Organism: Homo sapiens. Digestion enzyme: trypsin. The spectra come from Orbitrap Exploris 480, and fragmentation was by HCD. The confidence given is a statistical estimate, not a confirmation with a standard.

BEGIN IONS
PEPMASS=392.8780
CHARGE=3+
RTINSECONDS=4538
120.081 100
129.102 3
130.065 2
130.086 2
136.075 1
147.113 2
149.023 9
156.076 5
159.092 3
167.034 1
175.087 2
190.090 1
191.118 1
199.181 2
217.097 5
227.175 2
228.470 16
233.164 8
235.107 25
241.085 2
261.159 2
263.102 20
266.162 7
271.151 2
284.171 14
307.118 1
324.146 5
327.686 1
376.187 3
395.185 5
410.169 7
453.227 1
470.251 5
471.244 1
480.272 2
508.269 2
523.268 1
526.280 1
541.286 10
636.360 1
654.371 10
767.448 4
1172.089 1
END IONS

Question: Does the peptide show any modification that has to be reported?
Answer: None.

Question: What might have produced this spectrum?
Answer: FDFLLAWHK (secure, 99%)

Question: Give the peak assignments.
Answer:
120.08 → imm. F
129.10 → y1-H2O+
130.09 → y1-NH3+
147.11 → y1+
159.09 → imm. W
199.18 → LL-CO internal
227.18 → LL internal
233.16 → FL-CO internal
235.11 → a2+
261.16 → FL internal
263.10 → b2+
266.16 → y2-H2O+
271.15 → y4++
284.17 → y2+
324.15 → WH internal
327.69 → y5++
376.19 → DFL internal
395.19 → AWH internal
410.17 → b3+
453.23 → y3-NH3+
470.25 → y3+
508.27 → LAWH internal
541.29 → y4+
654.37 → y5+
767.45 → y6+

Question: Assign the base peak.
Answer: m/z 120.081 is assigned as imm. F, that is, the immonium ion of phenylalanine.

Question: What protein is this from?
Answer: Ribonuclease P protein subunit p40 (RPP40, O75818), residues 177 to 185.